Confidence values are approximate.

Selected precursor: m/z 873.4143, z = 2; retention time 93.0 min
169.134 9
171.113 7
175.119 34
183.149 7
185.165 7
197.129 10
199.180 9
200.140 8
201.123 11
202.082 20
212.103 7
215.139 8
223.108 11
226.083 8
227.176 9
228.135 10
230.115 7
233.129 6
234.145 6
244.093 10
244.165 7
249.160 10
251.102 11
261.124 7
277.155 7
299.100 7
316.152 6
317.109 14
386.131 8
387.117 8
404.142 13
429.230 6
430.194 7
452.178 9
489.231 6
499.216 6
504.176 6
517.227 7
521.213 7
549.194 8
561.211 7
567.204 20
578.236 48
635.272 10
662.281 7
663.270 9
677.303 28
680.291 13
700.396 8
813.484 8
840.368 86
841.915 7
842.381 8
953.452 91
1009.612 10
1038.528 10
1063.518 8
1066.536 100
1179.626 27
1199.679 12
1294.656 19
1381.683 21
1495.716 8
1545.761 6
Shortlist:
1) YSNSQ(+0.98)VIIYVGC(+57.02)GER (confidence 95%)
PTMs: deamidation on Q5 and carbamidomethylation on C12 | Formula: C75H116N20O26S | Precursor mass error: +2.9 ppm | Explained intensity: 62% | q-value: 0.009 | Measured neutral mass: 1744.814 Da | Order not fixed by the main ion series: Y1-S2, Q5-V6, C12-E14
Fragment assignments:
- 1066.54: y9
- 953.45: y8
- 840.37: y7
- 578.24: y5
- 175.12: y1
- 677.30: y6
- 1381.68: y12
- 202.08: int(SN)
- 1294.66: y11
- 680.29: b6
- 223.11: a2
- 251.10: b2
- 249.16: int(IY-CO)
- 452.18: b4
- 227.18: int(II)
- 199.18: int(II-CO)
- 663.27: b6-NH3
- 1495.72: y13
- 277.16: int(IY)
- 521.21: y4
- 561.21: y5-NH3
- 430.19: int(NSQ(+0.98)V)
- 662.28: b6-H2O
- 316.15: int(SQ(+0.98)V)

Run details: Proteolytic enzyme: trypsin. MS instrument: Q Exactive.